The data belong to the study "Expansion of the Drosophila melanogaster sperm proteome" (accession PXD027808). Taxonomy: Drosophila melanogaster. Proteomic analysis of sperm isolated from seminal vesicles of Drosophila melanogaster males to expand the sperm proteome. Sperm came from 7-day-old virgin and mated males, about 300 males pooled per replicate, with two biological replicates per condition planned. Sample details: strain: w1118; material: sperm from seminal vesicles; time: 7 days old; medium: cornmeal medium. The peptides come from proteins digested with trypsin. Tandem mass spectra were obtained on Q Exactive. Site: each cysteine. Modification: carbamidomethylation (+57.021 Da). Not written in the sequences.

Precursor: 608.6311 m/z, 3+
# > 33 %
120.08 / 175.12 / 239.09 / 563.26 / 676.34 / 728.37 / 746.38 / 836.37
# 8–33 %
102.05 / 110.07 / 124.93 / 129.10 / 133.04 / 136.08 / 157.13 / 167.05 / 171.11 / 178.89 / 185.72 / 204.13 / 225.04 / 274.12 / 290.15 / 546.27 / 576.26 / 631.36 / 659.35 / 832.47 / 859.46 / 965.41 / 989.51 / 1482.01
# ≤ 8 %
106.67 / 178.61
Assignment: [Acetyl]-RFEALSLECLCLDR
Confidence in the match: 80%
Labelled peaks: y_1 at 175.12; y_2 at 290.15; y_4 at 563.26; y_5 at 676.34; y_6 at 836.37; y_7 at 965.41; b_4 at 546.27; b_5 at 659.35; b_6 at 746.38; b_7 at 859.46; b_6-H2O at 728.37; a_5 at 631.36; internal CL at 274.12; immonium E at 102.05; immonium F at 120.08; immonium C(cam) at 133.04